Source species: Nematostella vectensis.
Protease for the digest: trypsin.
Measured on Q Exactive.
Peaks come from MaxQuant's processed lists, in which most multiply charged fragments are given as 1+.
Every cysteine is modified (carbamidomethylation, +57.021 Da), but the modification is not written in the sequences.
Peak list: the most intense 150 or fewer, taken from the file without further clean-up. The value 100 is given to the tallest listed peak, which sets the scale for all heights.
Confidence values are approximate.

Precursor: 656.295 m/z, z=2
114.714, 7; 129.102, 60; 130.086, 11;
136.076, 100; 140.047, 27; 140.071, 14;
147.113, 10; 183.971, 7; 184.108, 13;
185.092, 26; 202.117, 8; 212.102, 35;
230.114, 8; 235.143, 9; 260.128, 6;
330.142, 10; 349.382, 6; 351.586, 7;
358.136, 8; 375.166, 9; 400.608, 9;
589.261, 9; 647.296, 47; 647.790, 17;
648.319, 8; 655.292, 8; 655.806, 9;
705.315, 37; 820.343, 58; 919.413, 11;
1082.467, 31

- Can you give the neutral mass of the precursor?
  1310.575 Da, which is the difference m/z − 1.00728 multiplied by 2.

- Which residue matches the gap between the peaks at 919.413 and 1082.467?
  Observed difference: 163.054. Matching residue: tyrosine (Y). Residue mass: 163.063.

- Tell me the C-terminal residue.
  Lysine, i.e. K.

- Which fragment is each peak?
  y1 +K	147.113
y6	705.315
y7 +D	820.343
y8 +V	919.413
y9 +Y	1082.467
b2 +QT	230.114
y1-H2O	129.102
y1-NH3	130.086
b2-H2O	212.102
b3-H2O	375.166
b5-H2O	589.261
a2	202.117
precursor-H2O²⁺	647.296
internal NEN	358.136
immonium Y	136.076

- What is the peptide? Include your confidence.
  QTYVDNENSNK
Probability correct: 99%